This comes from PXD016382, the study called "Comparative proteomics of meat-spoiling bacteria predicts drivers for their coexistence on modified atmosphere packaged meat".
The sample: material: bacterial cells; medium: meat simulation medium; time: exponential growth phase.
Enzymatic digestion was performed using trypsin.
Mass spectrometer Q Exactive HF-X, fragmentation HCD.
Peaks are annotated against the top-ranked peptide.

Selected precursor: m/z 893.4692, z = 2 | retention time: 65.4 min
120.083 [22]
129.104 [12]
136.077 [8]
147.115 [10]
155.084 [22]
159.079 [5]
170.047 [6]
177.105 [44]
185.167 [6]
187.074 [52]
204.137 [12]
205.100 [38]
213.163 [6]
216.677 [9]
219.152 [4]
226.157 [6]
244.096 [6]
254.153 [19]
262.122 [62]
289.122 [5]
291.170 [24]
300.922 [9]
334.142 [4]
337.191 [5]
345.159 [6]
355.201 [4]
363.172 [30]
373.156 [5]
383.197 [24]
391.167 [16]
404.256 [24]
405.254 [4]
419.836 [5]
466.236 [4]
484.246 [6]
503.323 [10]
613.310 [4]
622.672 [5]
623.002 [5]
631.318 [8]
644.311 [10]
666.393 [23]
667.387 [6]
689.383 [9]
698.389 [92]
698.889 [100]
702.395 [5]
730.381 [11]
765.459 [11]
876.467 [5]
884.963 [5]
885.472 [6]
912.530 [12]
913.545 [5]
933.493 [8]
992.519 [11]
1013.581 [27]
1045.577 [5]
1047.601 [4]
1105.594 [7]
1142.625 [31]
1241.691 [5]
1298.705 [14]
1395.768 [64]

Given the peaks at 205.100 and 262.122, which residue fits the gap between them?
The gap is 57.022, which matches glycine (G), residue mass 57.021.

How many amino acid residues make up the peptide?
Residue count: 17.

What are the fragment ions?
147.115,y1
204.137,y2
291.170,y3
404.256,y4
503.323,y5
666.393,y6
765.459,y7
912.530,y8
1013.581,y9
1142.625,y10
1241.691,y11
1298.705,y12
1395.768,y13
698.389,y13^2+
205.100,b2
262.122,b3
391.167,b4
644.311,b7
129.104,y1-H2O
689.383,y13-H2O^2+
373.156,b4-H2O
177.105,a2
363.172,a4
884.963,parent-NH3^2+
155.084,internal PG
159.079,internal GE-CO
185.167,internal VL-CO
187.074,internal GE
213.163,internal VL
254.153,internal PGV
334.142,internal FGE
383.197,internal EPGV
484.246,internal PGVET
631.318,internal PGVETF
120.083,immonium F
136.077,immonium Y
698.889,y13^2+ 13C
885.472,parent-NH3^2+ 13C

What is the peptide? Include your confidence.
GFGEPGVETFVYVLSGK (99%)